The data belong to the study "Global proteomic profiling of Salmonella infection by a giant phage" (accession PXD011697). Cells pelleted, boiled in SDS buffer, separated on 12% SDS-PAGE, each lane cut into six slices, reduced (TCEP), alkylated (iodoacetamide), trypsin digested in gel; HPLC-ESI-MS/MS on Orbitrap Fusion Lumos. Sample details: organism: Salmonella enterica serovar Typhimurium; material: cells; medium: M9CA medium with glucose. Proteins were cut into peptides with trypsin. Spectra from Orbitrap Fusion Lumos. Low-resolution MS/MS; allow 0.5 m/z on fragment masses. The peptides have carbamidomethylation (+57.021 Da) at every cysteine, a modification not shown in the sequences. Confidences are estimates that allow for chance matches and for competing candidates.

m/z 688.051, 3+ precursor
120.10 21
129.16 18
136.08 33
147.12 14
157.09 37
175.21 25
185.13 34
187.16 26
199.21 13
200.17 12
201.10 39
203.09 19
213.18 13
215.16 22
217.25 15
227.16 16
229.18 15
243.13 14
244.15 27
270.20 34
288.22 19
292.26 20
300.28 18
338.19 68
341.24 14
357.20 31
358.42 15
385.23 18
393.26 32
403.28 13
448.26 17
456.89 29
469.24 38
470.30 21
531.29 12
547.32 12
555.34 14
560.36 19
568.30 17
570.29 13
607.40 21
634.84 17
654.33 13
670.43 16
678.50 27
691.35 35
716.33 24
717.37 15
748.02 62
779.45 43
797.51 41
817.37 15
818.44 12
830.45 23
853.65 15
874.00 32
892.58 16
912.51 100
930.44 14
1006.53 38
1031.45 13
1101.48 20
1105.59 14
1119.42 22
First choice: [-17.0265]-QLLMVLLENIPEQSARPK (99%)
Formula: C92H156N24O27S | Intensity explained: 32% | Order taken from the database: Q1-L3, N9-I10, P11-R16
Matched peaks: 129.16 [y1-18], 147.12 [y1], 227.16 [y2-17], 244.15 [y2], 338.19 [b3], 456.89 [y8^2+], 469.24 [b4], 568.30 [b5], 570.29 [y10^2+], 634.84 [y11^2+], 691.35 [y12^2+], 748.02 [y13^2+], 797.51 [y14^2+], 912.51 [y8]